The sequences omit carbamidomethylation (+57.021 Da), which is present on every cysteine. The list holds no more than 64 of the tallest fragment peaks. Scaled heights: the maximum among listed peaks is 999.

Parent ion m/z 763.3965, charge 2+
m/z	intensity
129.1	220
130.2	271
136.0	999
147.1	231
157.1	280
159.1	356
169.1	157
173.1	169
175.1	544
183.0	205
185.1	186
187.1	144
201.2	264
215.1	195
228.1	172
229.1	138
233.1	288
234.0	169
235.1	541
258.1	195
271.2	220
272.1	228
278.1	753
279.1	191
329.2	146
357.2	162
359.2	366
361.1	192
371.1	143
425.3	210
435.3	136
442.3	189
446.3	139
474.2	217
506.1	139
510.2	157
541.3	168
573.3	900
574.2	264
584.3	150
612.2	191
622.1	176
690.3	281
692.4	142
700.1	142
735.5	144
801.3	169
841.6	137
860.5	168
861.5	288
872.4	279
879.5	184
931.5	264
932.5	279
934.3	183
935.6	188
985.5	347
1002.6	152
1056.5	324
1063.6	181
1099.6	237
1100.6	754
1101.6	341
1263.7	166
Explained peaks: y1 +R = 175.1; y3 +AD = 361.1; y5 +PD = 573.3; y7 +LD = 801.3; y8 +A = 872.4; y9 +I = 985.5; y10 +A = 1056.5; b2 +VG = 157.1; b3 +A = 228.1; b4 +E = 357.2; b6 +IA = 541.3; y2-H2O = 272.1; b10-H2O = 935.6; a2 = 129.1; a4 = 329.2; a5 = 442.3; y5 M+1 = 574.2
Best match: VGAEIAIALDPDADR
Reliability: 99%
Other possibilities: none
PTMs: none
Elemental formula: C65H108N18O24
Precursor error: +0.0 ppm
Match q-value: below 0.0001
Protein match: Phosphoglucomutase/phosphomannomutase (MSMEG_1695, A0QT33)
Position in protein: 276-290
Species: Mycolicibacterium smegmatis
Stretches of unproven order: V1-G2, L9-D10, P11-D12, A13-D14

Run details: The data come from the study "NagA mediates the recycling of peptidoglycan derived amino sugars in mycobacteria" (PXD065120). The sample was sourced from Mycolicibacterium smegmatis. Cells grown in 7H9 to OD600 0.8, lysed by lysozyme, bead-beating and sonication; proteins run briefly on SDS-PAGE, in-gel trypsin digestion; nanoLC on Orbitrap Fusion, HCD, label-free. The sample: material: whole cells; medium: Middlebrook 7H9; time: mid-exponential phase (OD600 0.8); genotype: nagA deletion mutant. Proteins were subjected to digestion with trypsin. Acquired on Orbitrap Fusion. Fragment masses are of low resolution, good to about 0.5 m/z.